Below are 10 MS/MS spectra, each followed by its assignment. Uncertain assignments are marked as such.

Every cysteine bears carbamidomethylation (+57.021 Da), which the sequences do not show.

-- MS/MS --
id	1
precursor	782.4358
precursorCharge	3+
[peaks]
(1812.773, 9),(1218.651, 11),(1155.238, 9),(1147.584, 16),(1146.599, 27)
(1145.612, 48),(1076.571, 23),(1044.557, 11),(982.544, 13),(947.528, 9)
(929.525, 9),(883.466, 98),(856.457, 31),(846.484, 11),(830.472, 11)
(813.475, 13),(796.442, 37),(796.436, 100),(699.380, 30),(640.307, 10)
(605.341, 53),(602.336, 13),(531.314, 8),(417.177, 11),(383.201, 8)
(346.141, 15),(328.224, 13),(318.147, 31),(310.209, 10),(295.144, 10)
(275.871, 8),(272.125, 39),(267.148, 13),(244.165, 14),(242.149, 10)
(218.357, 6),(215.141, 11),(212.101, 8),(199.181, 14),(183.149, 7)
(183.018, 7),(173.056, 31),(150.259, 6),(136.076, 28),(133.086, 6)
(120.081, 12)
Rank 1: LLTLYQVQLQYVSPPGLGMPK (prob. 90%)
Assignments: 136.08 -> imm(Y), 199.18 -> a2, 215.14 -> internal LT, 242.15 -> internal QL, 244.17 -> y2, 310.21 -> b3-H2O, 328.22 -> b3, 602.34 -> y6, 699.38 -> y7, 796.44 -> y8, 813.48 -> b7-H2O, 883.47 -> y9, 982.54 -> y10, 1145.61 -> y11

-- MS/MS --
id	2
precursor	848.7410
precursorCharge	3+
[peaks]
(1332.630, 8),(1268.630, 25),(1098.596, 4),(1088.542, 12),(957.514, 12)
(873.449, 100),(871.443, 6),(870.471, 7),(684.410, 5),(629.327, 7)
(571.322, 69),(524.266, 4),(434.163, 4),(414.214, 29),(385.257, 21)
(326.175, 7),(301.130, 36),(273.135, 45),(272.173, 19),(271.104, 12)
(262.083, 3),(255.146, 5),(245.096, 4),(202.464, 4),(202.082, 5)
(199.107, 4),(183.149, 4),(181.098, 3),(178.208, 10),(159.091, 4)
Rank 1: NWISSPTPLDTPM[Oxidation]NTPEFDIPR (prob. 90%)
Assignments: 159.09 -> imm(W), 181.10 -> internal PT-H2O, 199.11 -> internal PT, 245.10 -> internal PM[Oxidation], 255.15 -> y2-NH3, 272.17 -> y2, 273.14 -> a2, 301.13 -> b2, 385.26 -> y3, 414.21 -> b3, 873.45 -> y7, 1088.54 -> y9, 1268.63 -> y11-CH4SO, 1332.63 -> y11

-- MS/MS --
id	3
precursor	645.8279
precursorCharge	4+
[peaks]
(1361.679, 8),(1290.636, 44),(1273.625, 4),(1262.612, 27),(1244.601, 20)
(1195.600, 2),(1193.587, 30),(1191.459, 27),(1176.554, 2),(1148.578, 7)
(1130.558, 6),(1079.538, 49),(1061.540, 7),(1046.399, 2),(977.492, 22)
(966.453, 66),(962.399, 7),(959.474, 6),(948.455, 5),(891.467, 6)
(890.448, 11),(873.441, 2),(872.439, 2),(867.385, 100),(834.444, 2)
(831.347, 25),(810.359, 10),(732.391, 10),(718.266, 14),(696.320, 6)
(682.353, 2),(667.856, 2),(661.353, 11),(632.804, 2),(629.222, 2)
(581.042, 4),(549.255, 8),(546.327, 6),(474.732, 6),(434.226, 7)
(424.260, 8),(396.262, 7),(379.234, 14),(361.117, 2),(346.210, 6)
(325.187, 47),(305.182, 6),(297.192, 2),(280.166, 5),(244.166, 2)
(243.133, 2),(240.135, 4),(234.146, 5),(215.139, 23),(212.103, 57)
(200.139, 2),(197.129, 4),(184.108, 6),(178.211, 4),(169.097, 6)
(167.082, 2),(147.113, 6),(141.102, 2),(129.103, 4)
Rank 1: EIPAANEVQHTLSNVSGTADSIAQK (prob. 90%)
Assignments: 129.10 -> y1-H2O, 147.11 -> y1, 215.14 -> a2, 243.13 -> b2, 346.21 -> y3, 546.33 -> y5, 661.35 -> y6, 732.39 -> y7, 872.44 -> y9-H2O, 873.44 -> y9-NH3, 890.45 -> y9, 959.47 -> y10-H2O, 977.49 -> y10

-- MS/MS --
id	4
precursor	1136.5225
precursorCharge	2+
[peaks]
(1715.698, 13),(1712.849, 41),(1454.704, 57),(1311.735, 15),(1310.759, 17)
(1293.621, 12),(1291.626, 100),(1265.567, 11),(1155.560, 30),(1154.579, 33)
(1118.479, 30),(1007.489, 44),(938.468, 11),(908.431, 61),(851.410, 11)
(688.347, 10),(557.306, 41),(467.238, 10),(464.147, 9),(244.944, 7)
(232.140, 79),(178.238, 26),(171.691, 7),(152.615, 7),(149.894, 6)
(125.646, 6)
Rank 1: TASKDDEAYHFVGYMPIDGR (prob. 90%)
Assignments: 232.14 -> y2, 557.31 -> y5, 688.35 -> y6, 851.41 -> y7, 908.43 -> y8, 1007.49 -> y9, 1118.48 -> b10, 1154.58 -> y10, 1265.57 -> b11, 1291.63 -> y11, 1454.70 -> y12

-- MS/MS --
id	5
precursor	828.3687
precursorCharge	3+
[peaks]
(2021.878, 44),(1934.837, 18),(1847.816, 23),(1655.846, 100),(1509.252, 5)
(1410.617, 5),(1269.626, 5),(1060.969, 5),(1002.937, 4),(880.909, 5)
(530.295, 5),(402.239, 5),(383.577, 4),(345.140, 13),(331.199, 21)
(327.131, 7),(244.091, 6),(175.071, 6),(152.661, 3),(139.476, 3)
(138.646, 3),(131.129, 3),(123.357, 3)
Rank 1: SSSTVSSSGSSSGGEWDRPDGAAPSK (prob. 90%)
Assignments: 175.07 -> b2, 244.09 -> b3-H2O, 331.20 -> y3, 345.14 -> b4-H2O, 402.24 -> y4, 530.30 -> y6, 880.91 -> y18^2, 1002.94 -> y21-NH3^2, 1060.97 -> y22^2, 1847.82 -> y19, 1934.84 -> y20, 2021.88 -> y21

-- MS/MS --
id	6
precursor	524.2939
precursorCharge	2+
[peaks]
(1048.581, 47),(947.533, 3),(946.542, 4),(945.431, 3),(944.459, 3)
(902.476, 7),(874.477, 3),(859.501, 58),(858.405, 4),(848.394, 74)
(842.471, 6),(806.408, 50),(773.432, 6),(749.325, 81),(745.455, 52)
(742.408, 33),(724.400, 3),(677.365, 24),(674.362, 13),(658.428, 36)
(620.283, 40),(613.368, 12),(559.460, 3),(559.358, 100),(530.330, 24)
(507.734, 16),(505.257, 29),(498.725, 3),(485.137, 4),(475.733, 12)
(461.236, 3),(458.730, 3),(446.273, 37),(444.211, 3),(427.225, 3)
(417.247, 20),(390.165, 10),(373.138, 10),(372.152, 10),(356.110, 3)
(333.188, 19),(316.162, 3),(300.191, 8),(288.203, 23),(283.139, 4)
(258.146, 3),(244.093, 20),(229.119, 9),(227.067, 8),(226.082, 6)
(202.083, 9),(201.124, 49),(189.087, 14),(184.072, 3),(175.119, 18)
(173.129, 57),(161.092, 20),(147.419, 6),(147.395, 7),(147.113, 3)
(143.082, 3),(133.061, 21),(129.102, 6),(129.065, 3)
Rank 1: TSNSVLLSAR (prob. 99%)
Assignments: 161.09 -> a2, 175.12 -> y1, 189.09 -> b2, 300.19 -> internal SVL, 316.16 -> y3-NH3, 333.19 -> y3, 372.15 -> b4-H2O, 373.14 -> b4-NH3, 390.17 -> b4, 446.27 -> y4, 559.36 -> y5, 658.43 -> y6, 745.46 -> y7, 842.47 -> y8-NH3, 859.50 -> y8, 946.54 -> y9

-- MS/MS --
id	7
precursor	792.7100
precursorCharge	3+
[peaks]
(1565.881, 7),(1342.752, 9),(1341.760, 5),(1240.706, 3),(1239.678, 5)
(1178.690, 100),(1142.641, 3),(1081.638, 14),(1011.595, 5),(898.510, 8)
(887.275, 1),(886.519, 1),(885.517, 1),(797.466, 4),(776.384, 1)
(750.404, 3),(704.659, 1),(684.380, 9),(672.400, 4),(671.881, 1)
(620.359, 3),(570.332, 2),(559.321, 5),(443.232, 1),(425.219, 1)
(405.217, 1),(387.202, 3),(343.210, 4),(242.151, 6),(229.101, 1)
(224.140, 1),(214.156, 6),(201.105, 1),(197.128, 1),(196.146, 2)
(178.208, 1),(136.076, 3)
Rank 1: ESEGSCGSELTPMLTLNNLPAR (prob. 90%)
Assignments: 343.21 -> y3, 570.33 -> y5, 620.36 -> y11^2, 684.38 -> y6, 797.47 -> y7, 898.51 -> y8, 1011.60 -> y9, 1142.64 -> y10, 1239.68 -> y11

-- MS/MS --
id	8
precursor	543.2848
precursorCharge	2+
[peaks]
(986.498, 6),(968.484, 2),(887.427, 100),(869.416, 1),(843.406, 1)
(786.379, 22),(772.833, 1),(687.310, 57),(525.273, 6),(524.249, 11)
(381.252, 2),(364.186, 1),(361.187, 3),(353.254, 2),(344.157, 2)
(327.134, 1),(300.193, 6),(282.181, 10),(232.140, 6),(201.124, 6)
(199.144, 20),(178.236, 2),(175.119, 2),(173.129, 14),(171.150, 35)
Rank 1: VVTVYYEGR (prob. 99%)
Assignments: 171.15 -> a2, 173.13 -> internal VT-CO, 175.12 -> y1, 199.14 -> b2, 201.12 -> internal VT, 232.14 -> y2, 282.18 -> b3-H2O, 300.19 -> b3, 327.13 -> internal YY, 344.16 -> y5^2, 361.19 -> y3, 364.19 -> internal TVY, 381.25 -> b4-H2O, 524.25 -> y4, 687.31 -> y5, 786.38 -> y6, 869.42 -> y7-H2O, 887.43 -> y7, 968.48 -> y8-H2O, 986.50 -> y8

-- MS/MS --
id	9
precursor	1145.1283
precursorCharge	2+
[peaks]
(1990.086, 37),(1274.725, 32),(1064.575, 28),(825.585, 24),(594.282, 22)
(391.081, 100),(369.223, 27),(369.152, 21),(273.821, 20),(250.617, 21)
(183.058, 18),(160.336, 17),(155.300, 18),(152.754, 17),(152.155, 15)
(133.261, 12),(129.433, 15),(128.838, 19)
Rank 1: EALLVFVENPLPGAVEIEPPR (prob. 60%)
Assignments: 369.22 -> y3, 1064.58 -> y10, 1274.73 -> y12

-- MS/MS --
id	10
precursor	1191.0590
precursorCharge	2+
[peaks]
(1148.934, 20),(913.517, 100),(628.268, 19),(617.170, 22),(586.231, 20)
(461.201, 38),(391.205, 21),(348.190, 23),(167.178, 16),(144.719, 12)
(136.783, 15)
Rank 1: SSSQALFDSDSDDLPLNQISNK (prob. 60%)
Assignments: 348.19 -> y3, 461.20 -> b5, 913.52 -> y8

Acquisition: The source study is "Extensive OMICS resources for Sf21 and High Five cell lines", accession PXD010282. Organisms in this study: Spodoptera frugiperda and Trichoplusia ni. The protease here was trypsin. Where isotope peaks gave a fragment's charge, it was converted to its singly charged m/z.